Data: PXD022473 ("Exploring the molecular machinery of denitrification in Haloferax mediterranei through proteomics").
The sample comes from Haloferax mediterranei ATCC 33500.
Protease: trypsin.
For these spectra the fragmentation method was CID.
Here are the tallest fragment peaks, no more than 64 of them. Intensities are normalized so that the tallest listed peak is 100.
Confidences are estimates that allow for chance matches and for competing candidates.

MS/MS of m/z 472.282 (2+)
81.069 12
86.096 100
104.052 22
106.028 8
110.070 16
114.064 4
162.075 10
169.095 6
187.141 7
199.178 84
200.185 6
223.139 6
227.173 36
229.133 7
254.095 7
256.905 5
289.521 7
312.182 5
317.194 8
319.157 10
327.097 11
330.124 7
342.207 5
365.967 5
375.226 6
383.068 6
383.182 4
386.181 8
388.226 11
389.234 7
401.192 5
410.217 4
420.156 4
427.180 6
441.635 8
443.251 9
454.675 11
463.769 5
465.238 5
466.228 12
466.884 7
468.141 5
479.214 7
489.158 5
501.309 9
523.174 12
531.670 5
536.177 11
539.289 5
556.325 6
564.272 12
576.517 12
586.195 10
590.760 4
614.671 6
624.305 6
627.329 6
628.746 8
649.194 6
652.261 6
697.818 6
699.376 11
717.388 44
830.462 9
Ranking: {"LLDTIAAAR": "98%"}
Modifications: none; Monoisotopic mass: 942.5498 Da; Intensity explained: 47%; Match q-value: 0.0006; Taxon: Haloferax mediterranei; Residues whose order the peaks leave open: A7-R9
What each peak is: 86.096 immonium L/I, 199.178 a2, 717.388 y7, 227.173 b2, 388.226 y4, 699.376 y7-H2O, 501.309 y5, 830.462 y8, 443.251 b4, 317.194 y3, 229.133 y2-NH3, 556.325 b5, 342.207 b3, 463.769 precursor-NH3(2+)